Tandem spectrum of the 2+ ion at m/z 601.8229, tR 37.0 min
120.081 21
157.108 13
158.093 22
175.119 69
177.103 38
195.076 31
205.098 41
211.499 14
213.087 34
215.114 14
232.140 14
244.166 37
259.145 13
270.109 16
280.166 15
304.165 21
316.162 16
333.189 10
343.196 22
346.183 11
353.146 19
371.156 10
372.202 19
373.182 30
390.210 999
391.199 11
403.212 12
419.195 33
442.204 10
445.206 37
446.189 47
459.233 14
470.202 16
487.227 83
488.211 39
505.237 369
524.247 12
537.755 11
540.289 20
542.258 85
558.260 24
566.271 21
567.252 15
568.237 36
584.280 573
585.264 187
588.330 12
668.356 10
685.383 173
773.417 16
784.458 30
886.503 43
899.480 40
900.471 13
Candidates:
#1 GFVDVPGKPMR - confident, 99%
PTMs: none | Theoretical neutral mass: 1201.6278 Da | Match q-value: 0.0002 | From protein: Hypothetical CobW (BruAb1_1308, Q57CJ1) | Location: 290-300 | Protein's organism: Brucella abortus | Stretches of unproven order: G1-F2, G7-K8, P9-M10
Peak annotations: 120.081 Imm-F, 157.108 y1-18, 158.093 y1-17, 175.119 y1, 177.103 a2, 205.098 b2, 304.165 b3, 343.196 y6^2+, 391.199 a4, 403.212 y3, 419.195 b4, 588.330 y5, 668.356 y6-17, 685.383 y6, 784.458 y7, 899.480 y8

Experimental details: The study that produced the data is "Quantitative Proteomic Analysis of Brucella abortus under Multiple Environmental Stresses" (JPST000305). Sample from Brucella abortus. Conditions of this sample: strain: 104-M; material: cells. Proteolysis was carried out with trypsin. Analysis was carried out on Q Exactive.